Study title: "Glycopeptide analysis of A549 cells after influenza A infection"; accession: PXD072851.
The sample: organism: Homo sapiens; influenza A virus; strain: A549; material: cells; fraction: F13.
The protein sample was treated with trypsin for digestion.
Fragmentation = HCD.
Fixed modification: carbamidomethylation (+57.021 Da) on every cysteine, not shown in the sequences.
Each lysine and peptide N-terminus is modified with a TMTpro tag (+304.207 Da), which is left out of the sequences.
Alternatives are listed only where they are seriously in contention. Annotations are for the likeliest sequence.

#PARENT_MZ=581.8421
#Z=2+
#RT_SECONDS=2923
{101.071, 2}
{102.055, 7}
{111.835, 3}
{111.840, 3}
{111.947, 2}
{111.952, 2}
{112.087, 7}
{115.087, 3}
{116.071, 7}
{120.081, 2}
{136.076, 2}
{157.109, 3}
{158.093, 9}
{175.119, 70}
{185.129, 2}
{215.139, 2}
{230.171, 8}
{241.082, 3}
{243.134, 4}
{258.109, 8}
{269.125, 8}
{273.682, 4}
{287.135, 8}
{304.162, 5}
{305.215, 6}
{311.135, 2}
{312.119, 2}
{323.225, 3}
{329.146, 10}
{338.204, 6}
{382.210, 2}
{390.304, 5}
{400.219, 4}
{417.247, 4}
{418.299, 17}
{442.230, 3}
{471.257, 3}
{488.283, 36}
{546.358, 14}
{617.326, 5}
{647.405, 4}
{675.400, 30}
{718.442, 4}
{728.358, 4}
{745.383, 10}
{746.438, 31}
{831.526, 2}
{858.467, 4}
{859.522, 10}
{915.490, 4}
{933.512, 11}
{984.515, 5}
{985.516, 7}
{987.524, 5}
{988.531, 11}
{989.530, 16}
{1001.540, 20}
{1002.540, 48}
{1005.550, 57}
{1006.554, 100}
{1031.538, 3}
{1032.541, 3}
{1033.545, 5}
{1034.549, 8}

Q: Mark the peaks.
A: 175.119 y1, 488.283 y4, 746.438 b4, 675.400 b3, 418.299 b1, 546.358 b2, 329.146 internal-QEA, 859.522 b5, 745.383 y6, 158.093 y1-NH3, 287.135 y2-NH3, 102.055 E immonium, 112.087 R-NH3 immonium, 305.215 whole tag, 617.326 y5, 390.304 a1, 304.162 y2, 400.219 y3-NH3, 647.405 a3, 728.358 y6-NH3, 718.442 a4, 417.247 y3, 442.230 internal-QEAL, 471.257 y4-NH3, 157.109 y1-H2O, 311.135 internal-QEA-H2O, 101.071 Q immonium, 831.526 a5

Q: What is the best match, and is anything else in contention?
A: LQEALER (0.99)

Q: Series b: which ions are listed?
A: b1, b2, b3, b4 and b5.

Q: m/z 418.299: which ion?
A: That's b1 at m/z 418.299, in other words the first residue (L), charge 1+.